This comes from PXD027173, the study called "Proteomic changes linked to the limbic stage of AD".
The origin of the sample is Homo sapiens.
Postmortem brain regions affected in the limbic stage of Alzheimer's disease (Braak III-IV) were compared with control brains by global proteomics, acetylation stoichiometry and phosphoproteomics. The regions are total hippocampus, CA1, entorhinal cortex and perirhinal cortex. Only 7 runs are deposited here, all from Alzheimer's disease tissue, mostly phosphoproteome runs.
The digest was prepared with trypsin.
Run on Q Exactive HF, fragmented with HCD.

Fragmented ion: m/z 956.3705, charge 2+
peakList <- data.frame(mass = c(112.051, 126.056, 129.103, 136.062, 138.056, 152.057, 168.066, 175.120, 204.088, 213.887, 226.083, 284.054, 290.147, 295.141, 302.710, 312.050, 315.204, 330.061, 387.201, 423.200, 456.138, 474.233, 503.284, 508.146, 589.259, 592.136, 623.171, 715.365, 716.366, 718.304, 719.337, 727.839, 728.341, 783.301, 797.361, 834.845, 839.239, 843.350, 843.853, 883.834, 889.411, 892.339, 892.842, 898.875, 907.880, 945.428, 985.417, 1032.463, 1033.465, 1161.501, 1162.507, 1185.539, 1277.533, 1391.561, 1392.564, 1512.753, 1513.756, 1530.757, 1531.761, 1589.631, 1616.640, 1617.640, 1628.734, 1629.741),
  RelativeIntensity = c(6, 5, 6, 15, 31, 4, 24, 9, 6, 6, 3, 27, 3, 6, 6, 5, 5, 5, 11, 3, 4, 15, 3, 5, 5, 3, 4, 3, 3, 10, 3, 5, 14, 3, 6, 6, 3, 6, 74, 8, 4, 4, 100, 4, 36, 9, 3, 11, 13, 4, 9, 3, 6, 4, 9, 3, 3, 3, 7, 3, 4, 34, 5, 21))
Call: GAPS[Phospho]QDDESGGIEDSPDR
Estimated confidence: 99%
Molecular formula: C71H111N22O38P
Calculated mass: 1910.7167 Da
Error: +5.1 ppm
Cleavages seen: 11 of 17
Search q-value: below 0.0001
Species: Homo sapiens
Neutral mass: 1910.726 Da
Ions assigned: 175.120 [y1], 290.147 [y2], 295.141 [b4-H3PO4], 387.201 [y3], 423.200 [b5-H3PO4], 474.233 [y4], 589.259 [y5], 718.304 [y6], 843.350 [y16-H3PO4²⁺], 883.834 [y16-NH3²⁺], 892.339 [y16²⁺], 945.428 [y9], 1032.463 [y10], 1033.465 [y10 13C], 1161.501 [y11], 1391.561 [y13]